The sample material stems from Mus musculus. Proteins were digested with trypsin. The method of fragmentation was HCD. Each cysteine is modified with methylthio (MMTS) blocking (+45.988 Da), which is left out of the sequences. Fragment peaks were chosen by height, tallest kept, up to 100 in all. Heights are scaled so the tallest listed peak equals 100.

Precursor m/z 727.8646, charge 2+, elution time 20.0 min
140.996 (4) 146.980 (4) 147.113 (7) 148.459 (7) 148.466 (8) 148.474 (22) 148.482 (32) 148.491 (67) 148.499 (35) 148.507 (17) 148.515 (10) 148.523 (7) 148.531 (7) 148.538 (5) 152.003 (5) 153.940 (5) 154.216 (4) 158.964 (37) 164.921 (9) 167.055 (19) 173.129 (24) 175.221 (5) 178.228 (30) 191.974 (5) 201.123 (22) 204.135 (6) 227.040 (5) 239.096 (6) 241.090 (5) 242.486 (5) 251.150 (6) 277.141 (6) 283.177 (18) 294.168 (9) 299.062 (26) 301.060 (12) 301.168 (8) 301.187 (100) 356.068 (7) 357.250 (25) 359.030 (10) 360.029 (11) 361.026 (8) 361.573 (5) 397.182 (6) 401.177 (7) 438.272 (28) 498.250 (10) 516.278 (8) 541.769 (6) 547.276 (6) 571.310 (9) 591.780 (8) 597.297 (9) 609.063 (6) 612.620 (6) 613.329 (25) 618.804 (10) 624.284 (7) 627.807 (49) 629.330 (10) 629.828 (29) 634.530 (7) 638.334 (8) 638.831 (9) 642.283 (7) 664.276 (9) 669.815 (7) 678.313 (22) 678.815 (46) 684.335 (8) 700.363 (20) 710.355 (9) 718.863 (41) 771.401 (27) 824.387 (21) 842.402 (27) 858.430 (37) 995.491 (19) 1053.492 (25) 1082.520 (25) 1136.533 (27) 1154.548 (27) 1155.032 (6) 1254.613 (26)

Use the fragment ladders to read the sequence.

Precursor at m/z 727.8646 and 2+, hence neutral mass 1453.715 Da.

Start at 19.018 (water plus a proton) and follow the y series from the C-terminus:
y1 147.113: +128.095 = K
y2 204.135: +57.022 = G
y3 301.187: +97.052 = P
y5 516.278: +215.091 = maybe N + T, or Q + S; order not shown
y6 613.329: +97.051 = P
y7 700.363: +87.034 = S
y8 771.401: +71.038 = A
y9 858.430: +87.029 = S
y10 995.491: +137.061 = H
y11 1082.520: +87.029 = S
y13 1254.613: +172.093 = maybe A + T; order not shown
Remainder from the last y ion to MH+: 200.11 = maybe L/I + S, or T + V; order not shown

b ladder from the N-terminus, baseline proton = 1.007:
b2 201.123: +200.116 = maybe L/I + S, or T + V; order not shown
b 597.297: +396.174 = a gap, left open
b 684.335: +87.038 = S
b 842.402: +158.067 = maybe A + S, or G + T; order not shown
b 1053.492: +211.090 = maybe N + P; order not shown
b 1154.548: +101.056 = T
Final b -> MH+ less water: 282.16 = a gap, left open

Given the precursor mass, the b ion at 1053.492 and the y ion at 516.278 break bonds that are 114.04 apart: N

Sequence with mass gaps: (200.116 Da)(172.093 Da)SHSASPNTPGK.

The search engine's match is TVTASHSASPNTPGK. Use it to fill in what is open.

TV weighs 200.116, for the gap of 200.116.
TA weighs 172.085, for the gap of 172.093.
Its calculated mass is 1453.716 Da, and the precursor gives 1453.715.

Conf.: 99%
Marked peaks: 147.11 = y1; 204.14 = y2; 301.19 = y3; 516.28 = y5; 613.33 = y6; 700.36 = y7; 771.40 = y8; 858.43 = y9; 995.49 = y10; 498.25 = y10++; 1082.52 = y11; 541.77 = y11++; 1254.61 = y13; 627.81 = y13++; 201.12 = b2; 597.30 = b6; 684.34 = b7; 842.40 = b9; 1053.49 = b11; 1154.55 = b12; 283.18 = y3-H2O; 618.80 = y13-H2O++; 824.39 = b9-H2O; 1136.53 = b12-H2O; 173.13 = a2; 718.86 = precursor-H2O++; 397.18 = int. TASH